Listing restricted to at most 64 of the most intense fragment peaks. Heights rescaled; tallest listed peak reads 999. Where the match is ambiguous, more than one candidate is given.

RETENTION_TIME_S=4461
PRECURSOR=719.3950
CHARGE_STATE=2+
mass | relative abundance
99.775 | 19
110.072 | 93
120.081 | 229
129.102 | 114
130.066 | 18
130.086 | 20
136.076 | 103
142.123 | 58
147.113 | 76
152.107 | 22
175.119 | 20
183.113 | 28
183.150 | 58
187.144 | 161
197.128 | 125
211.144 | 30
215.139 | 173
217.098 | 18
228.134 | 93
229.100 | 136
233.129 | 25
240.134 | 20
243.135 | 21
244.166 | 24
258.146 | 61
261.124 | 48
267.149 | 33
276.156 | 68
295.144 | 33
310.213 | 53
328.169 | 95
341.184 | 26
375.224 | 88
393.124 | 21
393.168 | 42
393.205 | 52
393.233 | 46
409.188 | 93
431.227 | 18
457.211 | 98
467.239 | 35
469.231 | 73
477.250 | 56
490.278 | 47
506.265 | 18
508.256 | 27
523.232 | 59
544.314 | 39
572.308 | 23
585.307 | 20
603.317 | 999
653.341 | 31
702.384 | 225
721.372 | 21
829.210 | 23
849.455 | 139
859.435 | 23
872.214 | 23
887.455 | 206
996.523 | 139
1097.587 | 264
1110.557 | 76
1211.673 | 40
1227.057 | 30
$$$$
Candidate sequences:
1) LTLNFFVPMVEK (confidence 99%)
Mods: none | Elemental formula: C69H108N14O17S | Error: +1.2 ppm | Bond coverage: 10 of 11 | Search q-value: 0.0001 | Protein's organism: Schistosoma mansoni | Neutral mass: 1436.775 Da
Assignments: imm(F) = 120.081; y1-H2O = 129.102; y1-NH3 = 130.086; y1 = 147.113; a2 = 187.144; b2-H2O = 197.128; b2 = 215.139; int(LN) = 228.134; int(PM) = 229.100; y2-H2O = 258.146; int(FF-CO) = 267.149; y2 = 276.156; int(FF) = 295.144; b3-H2O = 310.213; int(VPM) = 328.169; y3 = 375.224; int(NFF) = 409.188; int(PMVE) = 457.211; y4 = 506.265; int(NFFV) = 508.256; b5-NH3 = 572.308; y5-H2O = 585.307; y5 = 603.317; y6 = 702.384; y7 = 849.455; y8 = 996.523; y9 = 1110.557
Another precursor seems to contribute: YPLITGSLVLPIPHYPAFR [z=3] - y1 = 175.119; b2 = 261.124; y4 = 490.278; y5 = 653.341; y7 = 887.455; y9 = 1097.587

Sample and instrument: The sample comes from Schistosoma mansoni. Experimental condition: material: esophageal fragment; time: adult, 45 days after mouse infection. For digestion, trypsin was used.